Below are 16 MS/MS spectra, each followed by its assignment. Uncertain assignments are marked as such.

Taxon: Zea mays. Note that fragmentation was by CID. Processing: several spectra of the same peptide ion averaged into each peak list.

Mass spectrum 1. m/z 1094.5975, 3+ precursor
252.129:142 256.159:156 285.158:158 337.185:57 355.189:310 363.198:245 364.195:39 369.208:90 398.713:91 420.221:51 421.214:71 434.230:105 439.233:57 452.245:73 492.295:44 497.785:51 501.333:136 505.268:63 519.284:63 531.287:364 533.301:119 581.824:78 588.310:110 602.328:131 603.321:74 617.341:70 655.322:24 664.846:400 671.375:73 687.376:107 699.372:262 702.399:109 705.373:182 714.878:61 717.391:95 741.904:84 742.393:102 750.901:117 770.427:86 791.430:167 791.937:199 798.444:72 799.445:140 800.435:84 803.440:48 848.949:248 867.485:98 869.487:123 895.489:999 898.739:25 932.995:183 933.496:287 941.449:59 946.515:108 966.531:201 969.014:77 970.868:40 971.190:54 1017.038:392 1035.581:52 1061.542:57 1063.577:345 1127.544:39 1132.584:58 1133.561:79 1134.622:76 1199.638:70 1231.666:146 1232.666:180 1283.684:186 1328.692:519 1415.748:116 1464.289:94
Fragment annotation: 501.33 y4; 946.52 y8; 1061.54 y9 +D; 531.29 y9++; 1132.58 y10 +A; 1231.67 y11 +V; 1328.69 y12 +P; 664.85 y12++; 800.44 y15++ +ATV; 848.95 y16++ +P; 933.00 y18++ +PA; 1017.04 y20++ +PA; 1415.75 y29++; 1464.29 y30++ +P; 355.19 b4; 452.25 b5 +P; 717.39 b8 +PPA; 705.37 y13-H2O++; 791.43 y15-H2O++; 791.94 y15-NH3++; 337.19 b4-H2O; 434.23 b5-H2O; 699.37 b8-H2O; 867.49 b10-H2O; 1035.58 b12-H2O; 256.16 a3; 363.20 internal APPP; 369.21 internal PATV; 505.27 internal PAPAPA; 533.30 internal PAPAPV; 364.20 internal APPP isotope; 933.50 y18++ isotope; 1232.67 y11 isotope
Call: [Acetyl]-AAVAPPPAPAPAPVPAPAPATVPVADQTTDLLQK
Conf.: 0.90
Modifications: acetylation on the N-terminus | Bond coverage: 13 of 33 | Residues the ladder does not order: A1-A4, P6-A8, P9-V14, P15-A16, P17-A18, A20-V22, Q27-D30, L31-K34

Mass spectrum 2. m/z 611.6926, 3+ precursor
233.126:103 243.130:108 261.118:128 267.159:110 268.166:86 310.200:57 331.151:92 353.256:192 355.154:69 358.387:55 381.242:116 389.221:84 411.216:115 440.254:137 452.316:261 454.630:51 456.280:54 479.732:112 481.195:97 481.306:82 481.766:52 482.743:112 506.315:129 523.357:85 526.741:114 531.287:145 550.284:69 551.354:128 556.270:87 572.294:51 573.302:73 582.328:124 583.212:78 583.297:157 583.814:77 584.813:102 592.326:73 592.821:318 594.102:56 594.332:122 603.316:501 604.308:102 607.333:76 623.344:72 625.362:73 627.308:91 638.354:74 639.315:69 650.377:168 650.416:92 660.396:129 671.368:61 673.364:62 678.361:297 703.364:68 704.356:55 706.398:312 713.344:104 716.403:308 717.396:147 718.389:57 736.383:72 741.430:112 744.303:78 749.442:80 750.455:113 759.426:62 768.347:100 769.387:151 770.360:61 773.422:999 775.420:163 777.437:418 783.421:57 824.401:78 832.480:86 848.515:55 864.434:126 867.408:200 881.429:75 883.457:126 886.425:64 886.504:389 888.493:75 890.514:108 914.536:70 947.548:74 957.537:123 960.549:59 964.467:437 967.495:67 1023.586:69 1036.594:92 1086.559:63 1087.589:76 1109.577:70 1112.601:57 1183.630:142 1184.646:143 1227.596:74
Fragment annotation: 603.32 y5; 716.40 y6 +L; 773.42 y7 +G; 886.50 y8 +L; 957.54 y9 +A; 1086.56 y10 +E; 1183.63 y11 +P; 592.33 y11++; 268.17 b3 +AVP; 551.35 b6 +GIL; 650.42 b7 +V; 947.55 b10 +PEA; 583.81 y11-NH3++; 523.36 a6; 381.24 internal PGIL; 411.22 internal PEAL; 604.31 y5 isotope; 717.40 y6 isotope; 718.39 y6 2nd isotope; 1184.65 y11 isotope
Call: AVPGILVPEALGLGNWVK
Conf.: 0.99
Modifications: none | Bond coverage: 9 of 17 | Residues the ladder does not order: A1-P3, G4-L6, G14-K18

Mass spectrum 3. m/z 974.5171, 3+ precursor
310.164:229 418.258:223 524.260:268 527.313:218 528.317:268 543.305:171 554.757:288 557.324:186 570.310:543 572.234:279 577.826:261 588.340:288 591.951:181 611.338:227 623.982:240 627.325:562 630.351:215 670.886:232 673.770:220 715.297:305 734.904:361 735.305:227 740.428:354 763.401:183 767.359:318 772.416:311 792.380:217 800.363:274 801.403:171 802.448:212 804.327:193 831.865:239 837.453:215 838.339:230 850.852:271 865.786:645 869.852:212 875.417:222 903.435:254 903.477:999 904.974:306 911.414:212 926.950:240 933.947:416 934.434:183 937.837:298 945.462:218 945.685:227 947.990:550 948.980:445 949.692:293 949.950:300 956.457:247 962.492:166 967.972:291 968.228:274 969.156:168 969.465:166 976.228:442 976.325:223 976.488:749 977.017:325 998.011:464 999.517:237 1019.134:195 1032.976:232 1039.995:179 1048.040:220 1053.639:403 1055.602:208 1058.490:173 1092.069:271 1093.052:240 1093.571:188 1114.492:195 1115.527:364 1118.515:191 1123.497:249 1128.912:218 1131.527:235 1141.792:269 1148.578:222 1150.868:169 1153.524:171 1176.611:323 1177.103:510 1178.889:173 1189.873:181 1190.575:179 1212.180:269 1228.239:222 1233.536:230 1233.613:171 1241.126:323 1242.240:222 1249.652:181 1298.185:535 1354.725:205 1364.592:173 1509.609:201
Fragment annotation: 1053.64 y10; 527.31 y10++; 577.83 y11++ +T; 670.89 y12++ +W; 734.90 y13++ +Q; 947.99 y17++; 1048.04 y19++ +TV; 1241.13 y23++; 570.31 b5; 627.33 b6 +G; 740.43 b7 +L; 1040.00 b19++; 1176.61 b22++ +SVS; 310.16 b3-H2O; 875.42 b16-H2O++; 1177.10 b22++ isotope
Call: DVILEGLSTVSSHDQWTPLSVSGLRPK
Conf.: 0.90
Modifications: none | Bond coverage: 12 of 26 | Residues the ladder does not order: D1-L4, T9-V10, S11-D14, P18-L19, S20-S22, G23-K27

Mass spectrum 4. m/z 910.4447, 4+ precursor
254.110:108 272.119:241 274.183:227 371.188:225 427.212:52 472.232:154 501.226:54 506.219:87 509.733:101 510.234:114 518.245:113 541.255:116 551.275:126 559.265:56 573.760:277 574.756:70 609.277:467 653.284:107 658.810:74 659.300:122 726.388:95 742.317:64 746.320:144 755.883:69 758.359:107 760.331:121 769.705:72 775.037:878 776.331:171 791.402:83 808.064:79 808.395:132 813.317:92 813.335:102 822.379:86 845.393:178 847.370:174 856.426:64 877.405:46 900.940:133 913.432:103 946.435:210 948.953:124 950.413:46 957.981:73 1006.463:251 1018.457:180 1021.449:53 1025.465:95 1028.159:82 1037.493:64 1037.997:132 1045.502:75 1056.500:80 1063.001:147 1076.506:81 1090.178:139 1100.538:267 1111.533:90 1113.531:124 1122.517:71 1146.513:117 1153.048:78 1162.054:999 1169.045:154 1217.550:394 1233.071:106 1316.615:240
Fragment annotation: 274.18 y2 +VR; 1076.51 y10; 755.88 y14++; 791.40 y15++ +A; 913.43 y17++ +DE; 948.95 y18++ +A; 1006.46 y19++ +D; 1063.00 y20++ +I; 1113.53 y21++ +T; 1162.05 y22++ +P; 775.04 y22+++; 808.06 y23+++ +V; 1056.50 y30+++; 1090.18 y31+++ +T; 272.12 b3 +[Acetyl]-ASA; 371.19 b4 +V; 472.23 b5 +T; 559.27 b6 +S; 1018.46 b10; 509.73 b10++; 1146.51 b11 +Q; 573.76 b11++; 1217.55 b12 +A; 609.28 b12++; 1316.62 b13 +V; 658.81 b13++; 1122.52 b33+++; 1153.05 y22-H2O++; 254.11 b3-H2O; 541.26 b6-H2O; 427.21 internal PTID; 501.23 internal DKEQ; 510.23 b10++ isotope; 808.40 y23+++ isotope
Call: [Acetyl]-ASAVTSSDKEQAVPTIDADEAHALLSSGHGYVDVR
Conf.: 0.99
Modifications: acetylation on the N-terminus | Bond coverage: 17 of 34 | Residues the ladder does not order: A1-A3, S7-E10, D19-E20, H22-L25, S26-D33, V34-R35

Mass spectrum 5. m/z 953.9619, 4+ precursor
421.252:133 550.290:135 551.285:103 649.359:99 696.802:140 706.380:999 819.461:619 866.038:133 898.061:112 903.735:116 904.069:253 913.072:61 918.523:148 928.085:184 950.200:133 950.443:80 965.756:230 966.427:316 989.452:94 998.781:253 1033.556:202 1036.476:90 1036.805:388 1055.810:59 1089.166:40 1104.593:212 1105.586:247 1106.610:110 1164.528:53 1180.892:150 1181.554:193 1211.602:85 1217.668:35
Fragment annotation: 421.25 y3 +VFR; 550.29 y4 +E; 649.36 y5 +V; 706.38 y6 +G; 819.46 y7 +L; 918.52 y8 +V; 1033.56 y9 +D; 1104.59 y10 +A; 1217.67 y11 +I; 696.80 b12++; 866.04 b22+++; 903.74 b23+++ +I; 965.76 b25+++ +AD; 998.78 b26+++ +V; 1036.48 b27+++ +L; 1164.53 b31+++; 551.29 y4 isotope; 904.07 b23+++ isotope; 1105.59 y10 isotope
Call: C[Carbamidomethyl]IAC[Carbamidomethyl]NDHVALTHPDLDKETEEFIADVLGVEVFR
Conf.: 0.90
Modifications: carbamidomethylation on C1 and carbamidomethylation on C4 | Bond coverage: 11 of 32 | Residues the ladder does not order: C1-H12, P13-F22, F32-R33

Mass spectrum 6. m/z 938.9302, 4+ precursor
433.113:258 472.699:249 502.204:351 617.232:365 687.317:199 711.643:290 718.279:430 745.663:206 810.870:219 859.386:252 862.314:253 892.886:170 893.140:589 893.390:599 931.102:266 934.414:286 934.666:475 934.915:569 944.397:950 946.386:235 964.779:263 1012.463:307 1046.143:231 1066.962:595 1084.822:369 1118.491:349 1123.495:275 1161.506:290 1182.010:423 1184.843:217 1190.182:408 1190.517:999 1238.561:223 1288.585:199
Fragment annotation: 944.40 y9; 472.70 y9++; 1066.96 y19++; 711.64 y19+++; 1288.59 y23++; 859.39 y23+++; 1012.46 y28+++; 1046.14 y29+++ +T; 1190.18 y33+++; 892.89 y33++++; 502.20 b5; 617.23 b6 +D; 718.28 b7 +T; 934.41 prec-H2O++++; 934.67 prec-NH3++++; 433.11 internal SDDD; 893.14 y33++++ isotope; 893.39 y33++++ 2nd isotope; 934.92 prec-NH3++++ isotope; 1190.52 y33+++ isotope
Call: ALSDDDTGSTTITLQTPGTHYFIC[Carbamidomethyl]NVPGHC[Carbamidomethyl]ASGMK
Conf.: 0.60

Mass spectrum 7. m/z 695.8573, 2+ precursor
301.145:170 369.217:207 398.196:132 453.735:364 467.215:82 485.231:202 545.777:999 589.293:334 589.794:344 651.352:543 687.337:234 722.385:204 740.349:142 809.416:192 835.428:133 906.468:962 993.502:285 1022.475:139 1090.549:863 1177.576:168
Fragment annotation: 369.22 y3 +PPR; 651.35 y6 +PAN; 722.39 y7 +A; 809.42 y8 +S; 906.47 y9 +P; 453.74 y9++; 993.50 y10 +S; 1090.55 y11 +P; 545.78 y11++; 1177.58 y12 +S; 589.29 y12++; 301.15 b4; 398.20 b5 +P; 485.23 b6 +S; 740.35 b9 +PSA; 1022.48 b12 +PAN; 467.22 b6-H2O; 687.34 prec-NH3++; 589.79 y12++ isotope
Call: AAASPSPSAPANPPR
Conf.: 0.99
Modifications: none | Bond coverage: 8 of 14 | Residues the ladder does not order: P10-N12, P13-R15

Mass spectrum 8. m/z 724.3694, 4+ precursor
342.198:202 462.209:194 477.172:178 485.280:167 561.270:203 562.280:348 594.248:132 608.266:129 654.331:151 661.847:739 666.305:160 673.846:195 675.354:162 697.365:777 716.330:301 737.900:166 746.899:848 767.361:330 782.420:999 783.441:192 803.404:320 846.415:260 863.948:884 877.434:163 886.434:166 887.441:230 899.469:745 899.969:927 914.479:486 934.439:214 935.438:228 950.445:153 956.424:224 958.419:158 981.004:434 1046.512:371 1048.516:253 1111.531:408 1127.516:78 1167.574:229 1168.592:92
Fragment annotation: 914.48 y8; 661.85 y12++; 697.37 y13++ +A; 746.90 y14++ +V; 782.42 y15++ +A; 863.95 y16++ +Y; 899.47 y17++ +A; 981.00 y18++ +Y; 654.33 y18+++; 1046.51 y19++ +M; 1167.57 y21++ +LE; 462.21 b4; 561.27 b5 +V; 803.40 b7 +LE; 934.44 b8 +M; 737.90 y14-H2O++; 342.20 internal VLE; 899.97 y17++ isotope; 935.44 b8 isotope
Call: AFGWVLEMYAYAVASALHGVHHSLHK
Conf.: 0.90
Modifications: none | Bond coverage: 11 of 25 | Residues the ladder does not order: A1-W4, L6-E7, S15-H18, G19-K26

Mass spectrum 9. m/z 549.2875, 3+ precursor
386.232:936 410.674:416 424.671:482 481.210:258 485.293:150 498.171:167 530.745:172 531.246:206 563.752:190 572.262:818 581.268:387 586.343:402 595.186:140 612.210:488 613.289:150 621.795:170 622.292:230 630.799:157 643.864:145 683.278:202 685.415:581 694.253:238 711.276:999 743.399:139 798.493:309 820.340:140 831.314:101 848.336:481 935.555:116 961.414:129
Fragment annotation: 386.23 y4; 485.29 y5 +V; 586.34 y6 +T; 685.42 y7 +V; 798.49 y8 +L; 935.56 y9 +H; 743.40 y14++; 498.17 b4; 612.21 b5 +N; 711.28 b6 +V; 848.34 b7 +H; 424.67 b7++; 961.41 b8 +L; 481.21 b8++; 530.75 b9++ +V; 581.27 b10++ +T; 630.80 b11++ +V; 595.19 b5-NH3; 694.25 b6-NH3; 831.31 b7-NH3; 572.26 b10-H2O++; 621.80 b11-H2O++; 622.29 b11-NH3++; 683.28 a6; 820.34 a7; 531.25 b9++ isotope
Call: C[Carbamidomethyl]AEHNVHLVTVPAAK
Conf.: 0.99
Modifications: carbamidomethylation on C1 | Bond coverage: 9 of 14 | Residues the ladder does not order: A2-H4, P12-K15

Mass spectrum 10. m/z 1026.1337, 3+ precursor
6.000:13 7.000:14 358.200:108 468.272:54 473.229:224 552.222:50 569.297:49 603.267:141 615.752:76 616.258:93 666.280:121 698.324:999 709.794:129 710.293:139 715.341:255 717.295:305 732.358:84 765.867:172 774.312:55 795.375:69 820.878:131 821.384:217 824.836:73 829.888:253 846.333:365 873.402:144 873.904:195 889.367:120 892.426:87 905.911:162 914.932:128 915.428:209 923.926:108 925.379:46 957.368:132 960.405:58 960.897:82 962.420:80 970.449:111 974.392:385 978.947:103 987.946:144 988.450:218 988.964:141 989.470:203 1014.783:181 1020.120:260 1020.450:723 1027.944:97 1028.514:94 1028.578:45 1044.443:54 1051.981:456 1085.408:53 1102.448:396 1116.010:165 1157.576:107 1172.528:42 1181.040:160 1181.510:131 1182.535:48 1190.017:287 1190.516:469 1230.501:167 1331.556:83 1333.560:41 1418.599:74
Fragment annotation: 358.20 y4; 473.23 y5 +D; 717.30 y7 +DE; 846.33 y8 +E; 974.39 y9 +Q; 1102.45 y10 +Q; 1230.50 y11 +Q; 615.75 y11++; 1331.56 y12 +T; 666.28 y12++; 1418.60 y13 +S; 709.79 y13++; 774.31 y14++ +E; 824.84 y15++ +T; 889.37 y16++ +E; 960.41 y18++ +AA; 1044.44 y20++ +PA; 1190.02 y23++ +PPP; 698.32 b6; 795.38 b7 +P; 892.43 b8 +P; 989.47 b9 +P; 1157.58 b11 +PA; 829.89 b16++; 873.40 b17++ +S; 923.93 b18++ +T; 987.95 b19++ +Q; 1051.98 b20++ +Q; 1116.01 b21++ +Q; 957.37 y9-NH3; 1085.41 y10-NH3; 1181.51 y23-NH3++; 820.88 b16-H2O++; 821.38 b16-NH3++; 914.93 b18-H2O++; 978.95 b19-H2O++; 1020.12 prec-H2O+++; 1020.45 prec-NH3+++; 468.27 internal KPLE; 616.26 y11++ isotope; 710.29 y13++ isotope; 873.90 b17++ isotope; 915.43 b18-H2O++ isotope; 960.90 y18++ isotope; 988.45 b19++ isotope; 988.96 b19++ 2nd isotope; 1190.52 y23++ isotope
Call: DDKPLEPPPPAAAETESTQQQEDEDGGPK
Conf.: 0.99
Modifications: none | Bond coverage: 17 of 28 | Residues the ladder does not order: D1-E6, P10-A11, D23-E24, G26-K29

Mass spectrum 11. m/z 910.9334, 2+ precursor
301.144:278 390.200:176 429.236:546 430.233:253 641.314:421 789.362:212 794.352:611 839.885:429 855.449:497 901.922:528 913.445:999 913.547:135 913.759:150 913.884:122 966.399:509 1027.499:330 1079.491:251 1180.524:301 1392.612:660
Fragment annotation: 390.20 y3 +SQR; 794.35 y6 +C[Carbamidomethyl]PF; 966.40 y8 +GD; 1079.49 y9 +L; 1180.52 y10 +T; 1392.61 y12 +PD; 789.36 y14++ +GK; 839.89 y15++ +T; 301.14 b4; 429.24 b5 +K; 641.31 b7 +PD; 855.45 b9 +TL; 1027.50 b11 +GD; 901.92 prec-H2O++; 430.23 b5 isotope
Call: AATGKPDTLGDC[Carbamidomethyl]PFSQR
Conf.: 0.99
Modifications: carbamidomethylation on C12 | Bond coverage: 9 of 16 | Residues the ladder does not order: P6-D7, G10-D11, C12-F14, S15-R17

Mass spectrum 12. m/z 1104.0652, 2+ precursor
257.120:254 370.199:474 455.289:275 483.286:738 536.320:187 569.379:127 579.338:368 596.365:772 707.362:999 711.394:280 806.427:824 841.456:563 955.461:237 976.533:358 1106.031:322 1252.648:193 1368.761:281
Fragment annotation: 707.36 y7; 806.43 y8 +V; 976.53 y10 +AV; 1252.65 y12 +FE; 257.12 b3 +AAN; 370.20 b4 +I; 483.29 b5 +L; 596.37 b6 +L; 711.39 b7 +D; 955.46 b9 +ED; 579.34 b6-NH3; 455.29 a5
Call: AANILLDEDFEAVVGDFGLAK
Conf.: 0.90
Modifications: none | Bond coverage: 9 of 20 | Residues the ladder does not order: A1-N3, E8-D9, F10-E11, A12-V13, G15-K21

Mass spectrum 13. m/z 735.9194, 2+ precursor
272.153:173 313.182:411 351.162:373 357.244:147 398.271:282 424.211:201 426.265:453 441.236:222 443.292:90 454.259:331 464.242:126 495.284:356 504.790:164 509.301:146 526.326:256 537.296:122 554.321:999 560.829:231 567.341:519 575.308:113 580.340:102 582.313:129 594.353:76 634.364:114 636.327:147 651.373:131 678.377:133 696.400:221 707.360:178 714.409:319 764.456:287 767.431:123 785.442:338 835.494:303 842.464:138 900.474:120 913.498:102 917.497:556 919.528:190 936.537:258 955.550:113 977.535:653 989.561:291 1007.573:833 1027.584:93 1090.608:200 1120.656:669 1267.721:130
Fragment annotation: 351.16 y3 +FAN; 464.24 y4 +I; 636.33 y6 +TA; 707.36 y7 +A; 917.50 y9 +PI; 313.18 b4; 426.27 b5 +L; 554.32 b6 +Q; 651.37 b7 +P; 764.46 b8 +I; 835.49 b9 +A; 936.54 b10 +T; 1007.57 b11 +A; 1120.66 b12 +I; 1267.72 b13 +F; 900.47 y9-NH3; 537.30 b6-NH3; 989.56 b11-H2O; 398.27 a5; 526.33 a6; 454.26 internal PIATA; 567.34 internal PIATAI
Call: AGLALQPIATAIFAN
Conf.: 0.99
Modifications: none | Bond coverage: 10 of 14 | Residues the ladder does not order: A1-A4, A14-N15

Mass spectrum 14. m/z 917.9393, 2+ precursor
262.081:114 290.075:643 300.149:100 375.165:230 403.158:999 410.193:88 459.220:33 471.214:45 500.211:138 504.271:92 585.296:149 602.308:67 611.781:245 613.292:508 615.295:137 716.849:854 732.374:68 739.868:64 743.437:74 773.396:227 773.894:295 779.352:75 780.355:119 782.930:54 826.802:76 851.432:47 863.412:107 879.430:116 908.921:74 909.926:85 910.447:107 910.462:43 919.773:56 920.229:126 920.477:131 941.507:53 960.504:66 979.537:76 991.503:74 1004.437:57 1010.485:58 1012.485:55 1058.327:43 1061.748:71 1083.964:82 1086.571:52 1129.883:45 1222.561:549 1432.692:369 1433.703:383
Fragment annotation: 504.27 y4; 732.37 y6 +EV; 863.41 y7 +M; 1010.49 y8 +F; 1222.56 y10 +PD; 611.78 y10++; 1432.69 y12 +PL; 716.85 y12++; 773.40 y13++ +I; 290.08 b2 +C[Carbamidomethyl]E; 403.16 b3 +I; 500.21 b4 +P; 613.29 b5 +L; 262.08 a2; 375.17 a3; 585.30 a5; 908.92 prec-H2O++; 773.89 y13++ isotope; 1433.70 y12 isotope
Call: C[Carbamidomethyl]EIPLPDFMEVDTLR
Conf.: 0.99
Modifications: carbamidomethylation on C1 | Bond coverage: 8 of 14 | Residues the ladder does not order: C1-E2, P6-D7, E10-V11, D12-R15

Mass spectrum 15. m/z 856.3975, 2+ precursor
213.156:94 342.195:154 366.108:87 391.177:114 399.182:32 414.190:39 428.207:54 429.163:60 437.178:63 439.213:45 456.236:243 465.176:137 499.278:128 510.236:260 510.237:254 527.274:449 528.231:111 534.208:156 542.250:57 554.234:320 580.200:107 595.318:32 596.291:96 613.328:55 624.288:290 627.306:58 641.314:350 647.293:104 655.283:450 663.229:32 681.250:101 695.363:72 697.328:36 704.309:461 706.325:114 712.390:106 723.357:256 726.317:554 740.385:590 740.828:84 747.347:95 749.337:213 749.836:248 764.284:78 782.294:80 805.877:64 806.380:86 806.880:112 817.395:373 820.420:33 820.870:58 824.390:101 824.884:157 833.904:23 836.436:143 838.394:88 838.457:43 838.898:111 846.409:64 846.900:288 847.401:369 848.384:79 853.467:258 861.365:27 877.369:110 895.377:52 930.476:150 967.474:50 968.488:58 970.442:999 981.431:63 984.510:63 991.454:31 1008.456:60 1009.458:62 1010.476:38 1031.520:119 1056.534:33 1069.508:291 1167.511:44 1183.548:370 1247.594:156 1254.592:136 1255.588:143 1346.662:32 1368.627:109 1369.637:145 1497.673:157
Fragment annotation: 534.21 y4; 647.29 y5 +L; 704.31 y6 +G; 817.40 y7 +L; 930.48 y8 +I; 1031.52 y9 +T; 1247.59 y11 +DT; 1346.66 y12 +V; 747.35 y13++ +M[Oxidation]; 820.87 y14++ +M[Oxidation]; 366.11 b3 +AM[Oxidation]M[Oxidation]; 465.18 b4 +V; 580.20 b5 +D; 681.25 b6 +T; 782.29 b7 +T; 895.38 b8 +I; 1008.46 b9 +L; 663.23 b6-H2O; 764.28 b7-H2O; 877.37 b8-H2O; 437.18 a4; 824.39 prec-CH4SO++; 824.88 prec-CH4SO++ isotope; 1009.46 b9 isotope; 1010.48 b9 2nd isotope
Call: AM[Oxidation]M[Oxidation]VDTTILGLDDER
Conf.: 0.99
Modifications: oxidation on M2 and oxidation on M3 | Bond coverage: 11 of 14 | Residues the ladder does not order: D12-R15

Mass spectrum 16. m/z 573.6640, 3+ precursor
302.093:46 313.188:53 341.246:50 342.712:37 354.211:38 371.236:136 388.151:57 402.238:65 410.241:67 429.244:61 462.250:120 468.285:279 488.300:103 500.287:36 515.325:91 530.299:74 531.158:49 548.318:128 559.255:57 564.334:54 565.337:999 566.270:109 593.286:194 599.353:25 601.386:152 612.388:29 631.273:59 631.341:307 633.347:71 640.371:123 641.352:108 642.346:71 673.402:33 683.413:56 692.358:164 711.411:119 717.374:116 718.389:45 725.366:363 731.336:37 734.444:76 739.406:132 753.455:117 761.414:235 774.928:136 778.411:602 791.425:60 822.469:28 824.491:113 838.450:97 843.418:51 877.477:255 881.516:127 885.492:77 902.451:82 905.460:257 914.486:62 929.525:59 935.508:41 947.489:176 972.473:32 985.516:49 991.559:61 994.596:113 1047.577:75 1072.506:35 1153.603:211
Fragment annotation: 371.24 y3 +PVR; 468.29 y4 +P; 565.34 y5 +P; 725.37 y6 +C[Carbamidomethyl]; 838.45 y7 +L; 985.52 y8 +F; 1153.60 y10 +PA; 641.35 y11++ +K; 739.41 y13++ +PV; 774.93 y14++ +A; 734.44 b8; 881.52 b9 +F; 994.60 b10 +L; 354.21 y3-NH3; 429.24 internal PAFL; 640.37 internal PVKPAF
Call: AVAPVKPAFLC[Carbamidomethyl]PPPVR
Conf.: 0.99
Modifications: carbamidomethylation on C11 | Bond coverage: 10 of 15 | Residues the ladder does not order: A1-V2, P4-V5, P7-A8, P14-R16